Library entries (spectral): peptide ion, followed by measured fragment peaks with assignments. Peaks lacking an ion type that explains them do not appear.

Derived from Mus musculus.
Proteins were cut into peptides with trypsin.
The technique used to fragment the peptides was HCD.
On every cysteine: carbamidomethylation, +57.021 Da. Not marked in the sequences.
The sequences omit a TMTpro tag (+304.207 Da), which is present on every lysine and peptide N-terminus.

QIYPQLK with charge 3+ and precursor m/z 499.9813
136.076 = 100 <immonium Y>
198.124 = 8 <internal-PQ-CO>
226.119 = 35 <internal-PQ>
305.215 = 4 <tag ion>
339.203 = 4 <internal-PQL>
386.749 = 11 <y4-NH3++>
395.262 = 26 <y4++>
405.279 = 4 <a1+>
433.273 = 59 <b1+>
451.320 = 52 <y1+>
518.363 = 11 <a2+>
546.357 = 96 <b2+>
564.404 = 55 <y2+>
675.437 = 12 <y3-NH3+>
681.427 = 13 <a3+>
692.464 = 12 <y3+>
709.420 = 72 <b3+>
789.516 = 49 <y4+>
934.533 = 7 <b5+>
Confidence: confident

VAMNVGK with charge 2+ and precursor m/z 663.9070
305.214 = 38 <tag ion>
376.289 = 29 <a1+>
404.283 = 84 <b1+>
451.321 = 42 <y1+>
475.321 = 57 <b2+>
508.342 = 99 <y2+>
606.361 = 40 <b3+>
607.411 = 25 <y3+>
655.395 = 22 <precursor-NH3++>
720.404 = 60 <b4+>
721.454 = 41 <y4+>
819.471 = 67 <b5+>
852.492 = 47 <y5+>
876.494 = 21 <b6+>
923.531 = 100 <y6+>
Confidence: confident

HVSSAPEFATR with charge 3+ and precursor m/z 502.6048
221.640 = 28 <b1++>
305.214 = 25 <tag ion>
305.685 = 13 <b3-H2O++>
314.691 = 28 <b3++>
349.201 = 24 <b4-H2O++>
358.207 = 14 <b4++>
360.688 = 29 <y6++>
384.720 = 17 <b5-H2O++>
442.274 = 71 <b1+>
494.273 = 25 <y4+>
623.315 = 19 <y5+>
720.368 = 100 <y6+>
791.406 = 14 <y7+>
878.437 = 31 <y8+>
965.469 = 39 <y9+>
Confidence: confident